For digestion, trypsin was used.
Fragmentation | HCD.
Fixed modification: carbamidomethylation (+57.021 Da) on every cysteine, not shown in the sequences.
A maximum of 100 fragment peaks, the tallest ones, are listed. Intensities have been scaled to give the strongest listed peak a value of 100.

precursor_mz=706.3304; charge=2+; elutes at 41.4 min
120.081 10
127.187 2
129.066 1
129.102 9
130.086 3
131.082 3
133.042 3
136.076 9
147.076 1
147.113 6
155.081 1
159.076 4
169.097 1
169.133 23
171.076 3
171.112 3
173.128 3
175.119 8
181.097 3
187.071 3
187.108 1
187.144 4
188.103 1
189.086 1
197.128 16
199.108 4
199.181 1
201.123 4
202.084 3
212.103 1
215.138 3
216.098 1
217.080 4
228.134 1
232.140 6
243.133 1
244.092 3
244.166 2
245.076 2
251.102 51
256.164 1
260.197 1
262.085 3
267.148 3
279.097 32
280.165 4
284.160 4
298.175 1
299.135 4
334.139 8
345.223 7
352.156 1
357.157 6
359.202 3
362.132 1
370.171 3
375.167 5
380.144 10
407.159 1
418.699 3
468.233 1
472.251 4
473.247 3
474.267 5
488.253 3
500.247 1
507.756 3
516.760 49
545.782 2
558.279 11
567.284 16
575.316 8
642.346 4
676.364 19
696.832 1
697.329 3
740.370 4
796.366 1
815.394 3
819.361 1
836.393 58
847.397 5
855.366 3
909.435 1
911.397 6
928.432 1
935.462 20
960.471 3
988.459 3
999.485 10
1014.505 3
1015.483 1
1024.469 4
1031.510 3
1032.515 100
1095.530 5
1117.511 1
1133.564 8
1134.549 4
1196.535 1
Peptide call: DYTPVCTTELGR, probability 99%
Modifications: only the fixed ones | Elemental formula: C59H94N16O22S | Explained intensity: 70% | Bonds covered: 10 of 11 | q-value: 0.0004 | Precursor neutral mass: 1410.646 Da | Cleavage: one end was not made by the enzyme | Order not fixed by the main ion series: D1-Y2
Annotated peaks:
ion	m/z
immonium C(cam)	133.042
immonium Y	136.076
int. PV-CO	169.133
int. LG	171.112
y1	175.119
int. TP-H2O	181.097
int. PV	197.128
int. TP	199.108
int. EL-CO	215.138
y2	232.140
int. EL	243.133
a2	251.102
int. CT	262.085
b2	279.097
int. TPV-H2O	280.165
int. TPV	298.175
y3	345.223
int. PVC	357.157
b3-H2O	362.132
b3	380.144
y7++	418.699
y8++	468.233
y4	474.267
y9-H2O++	507.756
y9++	516.760
y10++	567.284
y5	575.316
y6	676.364
prec-H2O++	697.329
y7-NH3	819.361
y7	836.393
y8	935.462
y9-H2O	1014.505
y9-NH3	1015.483
y9	1032.515
y10	1133.564